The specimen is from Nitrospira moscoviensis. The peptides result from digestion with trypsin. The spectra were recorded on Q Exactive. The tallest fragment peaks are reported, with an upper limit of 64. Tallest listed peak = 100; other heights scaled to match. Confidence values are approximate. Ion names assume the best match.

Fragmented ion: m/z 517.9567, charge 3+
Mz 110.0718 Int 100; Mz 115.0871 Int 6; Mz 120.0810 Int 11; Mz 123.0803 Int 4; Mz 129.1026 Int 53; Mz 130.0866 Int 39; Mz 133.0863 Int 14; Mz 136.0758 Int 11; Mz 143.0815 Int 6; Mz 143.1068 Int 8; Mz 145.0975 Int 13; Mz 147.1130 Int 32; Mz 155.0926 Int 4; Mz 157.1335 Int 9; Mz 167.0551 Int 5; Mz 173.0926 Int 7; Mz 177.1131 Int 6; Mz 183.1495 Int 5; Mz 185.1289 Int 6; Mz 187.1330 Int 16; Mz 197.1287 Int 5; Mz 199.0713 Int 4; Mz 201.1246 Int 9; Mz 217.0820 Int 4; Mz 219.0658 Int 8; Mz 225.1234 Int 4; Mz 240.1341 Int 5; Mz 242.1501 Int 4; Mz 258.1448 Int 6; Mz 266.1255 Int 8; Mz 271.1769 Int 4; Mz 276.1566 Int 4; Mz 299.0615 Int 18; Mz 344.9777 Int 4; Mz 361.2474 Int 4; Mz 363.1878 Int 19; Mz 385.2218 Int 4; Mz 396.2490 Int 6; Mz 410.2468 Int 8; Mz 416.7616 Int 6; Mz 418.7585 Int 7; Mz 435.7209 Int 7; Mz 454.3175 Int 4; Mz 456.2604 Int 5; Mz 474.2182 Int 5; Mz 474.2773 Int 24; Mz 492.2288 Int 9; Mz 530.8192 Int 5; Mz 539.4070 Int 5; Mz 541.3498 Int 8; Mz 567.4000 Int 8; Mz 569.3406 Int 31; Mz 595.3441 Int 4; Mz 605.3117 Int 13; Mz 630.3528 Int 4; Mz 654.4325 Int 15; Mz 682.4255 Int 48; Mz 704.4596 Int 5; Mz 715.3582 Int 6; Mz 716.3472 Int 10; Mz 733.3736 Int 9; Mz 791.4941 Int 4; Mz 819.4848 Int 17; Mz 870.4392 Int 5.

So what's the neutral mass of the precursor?
1550.848 Da, obtained as 3 × (m/z − 1.00728).

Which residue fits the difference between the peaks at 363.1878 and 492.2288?
Measured gap 129.0410 versus residue mass 129.0426: a match to glutamate (E).

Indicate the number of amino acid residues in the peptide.
13 residues.

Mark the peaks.
110.0718: imm. H
129.1026: y1-H2O
130.0866: y1-NH3
147.1130: y1
157.1335: internal-AL-CO
173.0926: y3-H2O^2
185.1289: internal-AL
199.0713: internal-ES-H2O
201.1246: a2
217.0820: internal-ES
242.1501: internal-QL
258.1448: y2-H2O
266.1255: internal-HQ
276.1566: y2
363.1878: y3
385.2218: b3
410.2468: b7^2
435.7209: y7^2
454.3175: internal-LRAL
456.2604: b4
474.2182: y4-H2O
474.2773: b8^2
492.2288: y4
530.8192: b9^2
541.3498: a5
569.3406: b5
595.3441: b10^2
605.3117: y5
630.3528: b11-NH3^2
654.4325: a6
682.4255: b6
715.3582: y6-H2O
716.3472: y6-NH3
733.3736: y6
791.4941: a7
819.4848: b7
870.4392: y7

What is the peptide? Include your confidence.
#1 DLRALIHQLESEK | 99%